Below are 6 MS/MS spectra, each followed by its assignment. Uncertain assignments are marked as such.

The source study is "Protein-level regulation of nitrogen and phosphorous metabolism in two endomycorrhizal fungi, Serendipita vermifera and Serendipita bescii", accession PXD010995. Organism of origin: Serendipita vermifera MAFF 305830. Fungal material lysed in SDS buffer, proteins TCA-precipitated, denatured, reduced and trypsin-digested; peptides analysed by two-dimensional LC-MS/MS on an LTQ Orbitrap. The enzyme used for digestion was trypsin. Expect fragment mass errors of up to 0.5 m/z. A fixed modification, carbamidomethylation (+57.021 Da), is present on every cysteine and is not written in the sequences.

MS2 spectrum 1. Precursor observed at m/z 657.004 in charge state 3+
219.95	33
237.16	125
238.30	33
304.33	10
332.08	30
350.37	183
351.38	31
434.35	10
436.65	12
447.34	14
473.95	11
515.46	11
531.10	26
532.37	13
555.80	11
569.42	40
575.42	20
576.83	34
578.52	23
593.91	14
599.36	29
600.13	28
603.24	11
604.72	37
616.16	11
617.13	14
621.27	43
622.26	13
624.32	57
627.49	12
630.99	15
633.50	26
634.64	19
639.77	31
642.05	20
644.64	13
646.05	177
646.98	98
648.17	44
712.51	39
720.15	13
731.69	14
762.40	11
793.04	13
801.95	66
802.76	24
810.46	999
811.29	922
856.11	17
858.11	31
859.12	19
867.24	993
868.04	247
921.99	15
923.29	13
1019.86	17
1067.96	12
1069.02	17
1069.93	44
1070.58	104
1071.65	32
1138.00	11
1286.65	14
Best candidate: VHLPVDQGGVLATENQNR, carrying a sodium ion in place of a proton (+21.982 Da) at an undetermined site [fairly confident, 90%]
Fragment matches: 237.16 (b_2) | 332.08 (b_3-H2O) | 350.37 (b_3) | 351.38 (b_3 M+1) | 531.10 (y_4) | 569.42 (b_11 2+) | 604.72 (b_12 2+) | 712.51 (y_13 2+) | 810.46 (y_15 2+) | 858.11 (y_16-H2O 2+) | 867.24 (y_16 2+)

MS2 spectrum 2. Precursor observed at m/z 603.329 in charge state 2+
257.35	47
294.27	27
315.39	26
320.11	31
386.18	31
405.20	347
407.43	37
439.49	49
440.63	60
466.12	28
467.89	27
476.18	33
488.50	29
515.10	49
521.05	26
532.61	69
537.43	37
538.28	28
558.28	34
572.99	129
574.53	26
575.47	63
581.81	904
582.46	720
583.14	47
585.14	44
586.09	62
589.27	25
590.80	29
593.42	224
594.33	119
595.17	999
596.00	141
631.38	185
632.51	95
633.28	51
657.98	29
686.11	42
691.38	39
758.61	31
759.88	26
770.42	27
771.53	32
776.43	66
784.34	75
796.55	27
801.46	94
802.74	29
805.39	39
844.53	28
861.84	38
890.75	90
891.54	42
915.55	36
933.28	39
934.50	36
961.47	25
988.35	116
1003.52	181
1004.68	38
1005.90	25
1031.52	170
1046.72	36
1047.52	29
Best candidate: not identified

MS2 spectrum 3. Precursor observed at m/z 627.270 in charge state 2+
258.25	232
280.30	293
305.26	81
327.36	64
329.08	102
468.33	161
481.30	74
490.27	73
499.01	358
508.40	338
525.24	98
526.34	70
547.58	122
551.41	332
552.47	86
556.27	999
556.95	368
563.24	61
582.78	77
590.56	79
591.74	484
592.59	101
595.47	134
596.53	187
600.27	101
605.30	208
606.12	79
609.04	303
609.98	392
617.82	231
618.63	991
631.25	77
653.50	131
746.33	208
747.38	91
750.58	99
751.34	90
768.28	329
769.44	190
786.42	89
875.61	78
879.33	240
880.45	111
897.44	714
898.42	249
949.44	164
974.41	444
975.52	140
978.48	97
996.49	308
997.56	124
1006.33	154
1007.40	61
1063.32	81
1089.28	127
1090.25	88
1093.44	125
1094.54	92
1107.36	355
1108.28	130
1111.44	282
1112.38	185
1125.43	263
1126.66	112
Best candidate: AADVEDYYGTK with a sodium ion in place of a proton (+21.982 Da) (unlocalised) [fairly confident, 90%]
Fragment matches: 258.25 (b_3) | 305.26 (y_3) | 468.33 (y_4) | 490.27 (b_5-H2O) | 499.01 (y_8 2+) | 508.40 (b_5) | 556.27 (y_9 2+) | 582.78 (y_10-H2O 2+) | 591.74 (y_10 2+) | 605.30 (b_6-H2O) | 606.12 (b_6-H2O M+1) | 618.63 (prec-H2O 2+) | 631.25 (y_5) | 746.33 (y_6) | 747.38 (y_6 M+1) | 768.28 (b_7-H2O) | 769.44 (b_7-H2O M+1) | 786.42 (b_7) | 879.33 (y_7-H2O) | 880.45 (y_7-H2O M+1) | 897.44 (y_7) | 898.42 (y_7 M+1) | 949.44 (b_8) | 978.48 (y_8-H2O or a_9) | 996.49 (y_8) | 997.56 (y_8 M+1) | 1006.33 (b_9) | 1007.40 (b_9 M+1) | 1093.44 (y_9-H2O) | 1094.54 (y_9-H2O M+1) | 1107.36 (b_10) | 1108.28 (b_10 M+1) | 1111.44 (y_9) | 1112.38 (y_9 M+1)

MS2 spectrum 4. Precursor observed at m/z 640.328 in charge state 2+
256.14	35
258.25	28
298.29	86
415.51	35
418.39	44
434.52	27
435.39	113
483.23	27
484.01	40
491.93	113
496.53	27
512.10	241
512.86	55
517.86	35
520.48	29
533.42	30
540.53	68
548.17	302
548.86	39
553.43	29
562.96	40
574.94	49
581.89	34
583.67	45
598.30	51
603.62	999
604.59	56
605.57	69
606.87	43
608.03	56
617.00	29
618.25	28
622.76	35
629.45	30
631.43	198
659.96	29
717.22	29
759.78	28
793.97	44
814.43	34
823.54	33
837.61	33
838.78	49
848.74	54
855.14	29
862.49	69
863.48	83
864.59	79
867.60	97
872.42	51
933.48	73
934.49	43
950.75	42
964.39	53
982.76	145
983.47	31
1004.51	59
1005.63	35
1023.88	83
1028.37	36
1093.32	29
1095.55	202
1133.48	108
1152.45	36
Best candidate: ALLDANIEAAEK plus a sodium ion in place of a proton (+21.982 Da), site not determined [fairly confident, 90%]
Fragment matches: 258.25 (y_2-H2O) | 298.29 (b_3) | 418.39 (y_4) | 491.93 (y_9 2+) | 548.17 (y_10 2+) | 598.30 (b_6) | 631.43 (prec-H2O 2+) | 862.49 (b_8) | 867.60 (y_8) | 933.48 (b_9) | 934.49 (b_9 M+1) | 964.39 (y_9-H2O) | 1004.51 (b_10) | 1005.63 (b_10 M+1) | 1095.55 (y_10) | 1133.48 (b_11)

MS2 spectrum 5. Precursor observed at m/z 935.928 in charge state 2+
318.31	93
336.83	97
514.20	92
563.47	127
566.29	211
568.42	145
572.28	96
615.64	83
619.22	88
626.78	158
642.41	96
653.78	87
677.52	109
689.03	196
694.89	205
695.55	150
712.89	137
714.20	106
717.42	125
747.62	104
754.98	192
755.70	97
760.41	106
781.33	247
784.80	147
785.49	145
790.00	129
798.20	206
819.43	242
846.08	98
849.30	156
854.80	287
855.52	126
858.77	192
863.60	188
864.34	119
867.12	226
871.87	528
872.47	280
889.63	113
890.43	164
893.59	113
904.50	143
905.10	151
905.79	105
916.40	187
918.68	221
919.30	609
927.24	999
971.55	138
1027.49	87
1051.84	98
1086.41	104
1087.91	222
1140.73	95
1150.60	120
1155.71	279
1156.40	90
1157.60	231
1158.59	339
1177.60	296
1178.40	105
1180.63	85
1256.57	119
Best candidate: AYENHVAANGQPPSHEK with a sodium ion in place of a proton (+21.982 Da); the site is not settled [tentative, 40%]
Fragment matches: 619.22 (y_5) | 714.20 (b_6) | 785.49 (b_7) | 927.24 (prec-H2O 2+) | 1027.49 (b_10) | 1086.41 (y_10) | 1155.71 (b_11) | 1157.60 (y_11) | 1256.57 (y_12)

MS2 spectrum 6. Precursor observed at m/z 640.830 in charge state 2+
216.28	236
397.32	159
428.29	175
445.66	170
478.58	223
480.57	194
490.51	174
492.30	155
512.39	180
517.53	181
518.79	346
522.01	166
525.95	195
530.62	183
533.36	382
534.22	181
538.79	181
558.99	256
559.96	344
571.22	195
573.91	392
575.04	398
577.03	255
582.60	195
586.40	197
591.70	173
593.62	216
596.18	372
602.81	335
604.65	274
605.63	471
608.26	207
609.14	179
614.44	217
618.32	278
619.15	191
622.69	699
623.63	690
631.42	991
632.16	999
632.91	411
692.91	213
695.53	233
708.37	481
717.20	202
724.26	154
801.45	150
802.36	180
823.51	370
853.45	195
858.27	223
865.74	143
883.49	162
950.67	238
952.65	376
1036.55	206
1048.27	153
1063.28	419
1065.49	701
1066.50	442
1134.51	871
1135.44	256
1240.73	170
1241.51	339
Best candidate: SQLEVENQLAK with a sodium ion in place of a proton (+21.982 Da); the site is not settled [fairly confident, 90%]
Fragment matches: 216.28 (b_2) | 533.36 (y_9 2+) | 632.16 (prec-H2O 2+) | 708.37 (b_6) | 801.45 (y_7) | 952.65 (y_8) | 1063.28 (b_9) | 1065.49 (y_9) | 1066.50 (y_9 M+1) | 1134.51 (b_10) | 1135.44 (b_10 M+1)